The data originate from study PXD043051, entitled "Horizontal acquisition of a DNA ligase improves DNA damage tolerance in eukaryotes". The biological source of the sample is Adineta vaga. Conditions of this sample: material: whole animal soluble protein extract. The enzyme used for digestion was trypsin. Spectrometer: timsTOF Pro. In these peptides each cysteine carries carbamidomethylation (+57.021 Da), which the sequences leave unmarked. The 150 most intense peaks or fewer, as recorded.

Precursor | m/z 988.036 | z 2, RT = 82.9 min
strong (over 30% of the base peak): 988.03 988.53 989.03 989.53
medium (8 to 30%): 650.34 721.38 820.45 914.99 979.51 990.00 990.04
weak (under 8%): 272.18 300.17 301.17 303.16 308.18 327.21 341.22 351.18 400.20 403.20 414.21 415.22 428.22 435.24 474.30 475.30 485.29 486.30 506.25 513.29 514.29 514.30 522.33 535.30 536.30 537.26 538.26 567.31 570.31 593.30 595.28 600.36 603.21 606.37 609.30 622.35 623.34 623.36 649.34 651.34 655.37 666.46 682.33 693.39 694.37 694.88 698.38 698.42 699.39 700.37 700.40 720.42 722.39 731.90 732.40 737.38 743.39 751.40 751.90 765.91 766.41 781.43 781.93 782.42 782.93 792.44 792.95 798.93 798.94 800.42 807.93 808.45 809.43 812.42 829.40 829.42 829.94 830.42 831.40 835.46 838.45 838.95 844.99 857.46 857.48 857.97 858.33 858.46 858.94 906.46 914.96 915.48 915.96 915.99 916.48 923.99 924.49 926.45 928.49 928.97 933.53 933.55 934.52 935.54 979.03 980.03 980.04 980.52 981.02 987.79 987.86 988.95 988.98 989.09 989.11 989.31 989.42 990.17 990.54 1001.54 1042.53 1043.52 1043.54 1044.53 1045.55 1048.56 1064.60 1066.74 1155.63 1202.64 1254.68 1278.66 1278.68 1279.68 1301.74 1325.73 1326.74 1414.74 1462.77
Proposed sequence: IWNVHAVLNVMHSLVDK
Confidence: 99%
Other possibilities: none in contention
Molecular formula: C90H143N25O23S
Theoretical neutral mass: 1974.0509 Da
Bond coverage: 15 of 16
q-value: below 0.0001
Fragment ions: 272.18 -> a2 | 300.17 -> b2 | 351.18 -> int(NVH) | 400.20 -> int(WNV) | 414.21 -> b3 | 415.22 -> int(SLVD) | 474.30 -> y4 | 475.30 -> y4 M+1 | 485.29 -> a4 | 513.29 -> b4 | 514.29 -> b4 M+1 | 537.26 -> int(WNVH) | 622.35 -> a5 | 623.34 -> a5 M+1 | 650.34 -> b5 | 651.34 -> b5 M+1 | 693.39 -> a6 | 698.38 -> y6 | 699.39 -> y6 M+1 | 700.40 -> y6 M+2 | 721.38 -> b6 | 731.90 -> y13++ | 732.40 -> y13++ M+1 | 751.40 -> b13++ | 781.43 -> y14++ | 798.93 -> b14-H2O++ | 807.93 -> b14++ | 820.45 -> b7 | 829.42 -> y7 | 829.94 -> y15-NH3++ | 830.42 -> y7 M+1 | 838.45 -> y15++ | 857.46 -> b15++ | 906.46 -> b16-NH3++ | 914.99 -> b16++ | 928.49 -> y8 | 933.53 -> b8 | 979.03 -> precursor-H2O++ | 979.51 -> precursor-NH3++ | 988.03 -> precursor++ | 988.53 -> precursor++ M+1 | 989.03 -> precursor++ M+2 | 1042.53 -> y9 | 1043.52 -> y9 M+1 | 1044.53 -> y9 M+2 | 1155.63 -> y10 | 1254.68 -> y11 | 1325.73 -> y12 | 1326.74 -> y12 M+1 | 1414.74 -> b12 | 1462.77 -> y13